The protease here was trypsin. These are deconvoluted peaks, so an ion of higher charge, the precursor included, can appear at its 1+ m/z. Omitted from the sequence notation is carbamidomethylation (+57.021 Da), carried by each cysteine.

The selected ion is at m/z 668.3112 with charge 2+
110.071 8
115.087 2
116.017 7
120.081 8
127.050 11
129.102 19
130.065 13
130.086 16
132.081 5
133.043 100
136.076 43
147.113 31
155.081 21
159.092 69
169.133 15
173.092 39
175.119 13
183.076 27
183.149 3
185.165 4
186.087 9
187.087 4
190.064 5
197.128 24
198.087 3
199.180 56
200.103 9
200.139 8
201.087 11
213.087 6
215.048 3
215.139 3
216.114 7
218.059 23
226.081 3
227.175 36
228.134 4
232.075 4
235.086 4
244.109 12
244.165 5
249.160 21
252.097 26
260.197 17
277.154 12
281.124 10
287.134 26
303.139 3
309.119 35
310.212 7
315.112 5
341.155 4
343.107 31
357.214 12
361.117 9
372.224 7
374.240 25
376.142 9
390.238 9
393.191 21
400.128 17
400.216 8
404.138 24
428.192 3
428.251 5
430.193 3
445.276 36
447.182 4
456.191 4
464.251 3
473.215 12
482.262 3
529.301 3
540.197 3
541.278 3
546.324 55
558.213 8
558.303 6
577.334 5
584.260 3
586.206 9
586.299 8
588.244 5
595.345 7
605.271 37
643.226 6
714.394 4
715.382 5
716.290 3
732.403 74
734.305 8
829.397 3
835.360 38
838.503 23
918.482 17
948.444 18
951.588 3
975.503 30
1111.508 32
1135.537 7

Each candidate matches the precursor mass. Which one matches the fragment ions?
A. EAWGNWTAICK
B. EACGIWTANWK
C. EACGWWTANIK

Choice C (EACGWWTANIK).

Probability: 99%
Peaks accounted for: y1 (147.113), y2 (260.197), y3 (374.240), y4 (445.276), y5 (546.324), y6 (732.403), y7 (918.482), y8 (975.503), y9 (1135.537), b2 (201.087), b3 (361.117), y1-H2O (129.102), y1-NH3 (130.086), y3-NH3 (357.214), y4-NH3 (428.251), y5-NH3 (529.301), y6-H2O (714.394), y6-NH3 (715.382), b2-H2O (183.076), b3-H2O (343.107), b4-H2O (400.128), b5-H2O (586.206), a2 (173.092), internal-TAN (287.134), internal-TANI (400.216), internal-CGW (404.138), internal-WTAN (473.215), imm C(cam) (133.043), imm W (159.092)